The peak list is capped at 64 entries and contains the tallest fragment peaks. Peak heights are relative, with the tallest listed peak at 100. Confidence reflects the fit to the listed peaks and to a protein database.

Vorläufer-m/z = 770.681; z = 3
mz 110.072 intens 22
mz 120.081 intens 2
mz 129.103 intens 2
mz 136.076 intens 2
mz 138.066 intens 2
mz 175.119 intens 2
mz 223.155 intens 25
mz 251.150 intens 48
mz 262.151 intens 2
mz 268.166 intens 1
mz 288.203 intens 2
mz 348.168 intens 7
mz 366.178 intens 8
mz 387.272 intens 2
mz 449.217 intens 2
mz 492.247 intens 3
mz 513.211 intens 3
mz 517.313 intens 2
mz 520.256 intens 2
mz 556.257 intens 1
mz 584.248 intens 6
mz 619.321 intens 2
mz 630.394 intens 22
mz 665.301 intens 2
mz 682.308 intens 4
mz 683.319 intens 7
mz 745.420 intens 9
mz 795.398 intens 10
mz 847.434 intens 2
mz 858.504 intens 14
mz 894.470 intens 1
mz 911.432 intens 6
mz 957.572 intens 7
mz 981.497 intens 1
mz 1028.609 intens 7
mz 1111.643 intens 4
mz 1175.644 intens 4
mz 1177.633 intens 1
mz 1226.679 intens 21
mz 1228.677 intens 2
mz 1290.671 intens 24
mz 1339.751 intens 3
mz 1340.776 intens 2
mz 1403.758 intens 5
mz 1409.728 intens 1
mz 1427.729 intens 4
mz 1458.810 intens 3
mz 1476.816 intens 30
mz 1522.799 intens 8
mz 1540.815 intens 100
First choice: LASYNPEYM[+15.9949]DESVLW[+3.9949]TESR, 0.40
Neutral mass: 2309.021 Da
Marked peaks: y1 = 175.119, y2 = 262.151, y4 = 492.247, y5 = 682.308, y6 = 795.398, y7 = 894.470, y8 = 981.497, y5-NH3 = 665.301, imm Y = 136.076

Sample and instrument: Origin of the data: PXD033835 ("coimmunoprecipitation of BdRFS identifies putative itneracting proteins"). Organism: Brachypodium distachyon. The protease used was trypsin. Acquired on Q Exactive HF. The software merged each recognised isotope cluster into one peak at charge 1.